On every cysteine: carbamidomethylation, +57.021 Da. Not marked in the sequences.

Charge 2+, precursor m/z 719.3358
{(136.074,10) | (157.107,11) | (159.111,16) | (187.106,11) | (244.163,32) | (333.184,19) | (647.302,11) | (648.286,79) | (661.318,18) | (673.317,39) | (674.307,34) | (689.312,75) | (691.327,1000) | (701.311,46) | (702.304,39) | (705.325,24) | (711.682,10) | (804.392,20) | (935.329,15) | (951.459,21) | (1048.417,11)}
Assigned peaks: 705.325 [y6]; 804.392 [y7]; 951.459 [y8]; 187.106 [b2]; 157.107 [y1-H2O]; 159.111 [a2]
Best candidate: SVNDAFVTGEWGR
Assignment confidence: 0.85
Other possibilities: anything else (0.15)
Modified residues: none | Chemical formula: C63H92N18O21 | Error: -7.9 ppm | Bond coverage: 4 of 12 | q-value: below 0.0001 | Residues the ladder does not order: S1-V2, N3-A5, T8-R13

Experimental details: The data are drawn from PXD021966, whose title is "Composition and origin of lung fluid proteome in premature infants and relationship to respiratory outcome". Sample origin: Homo sapiens. The protease used was trypsin. MS instrument: Q Exactive | fragmentation: HCD.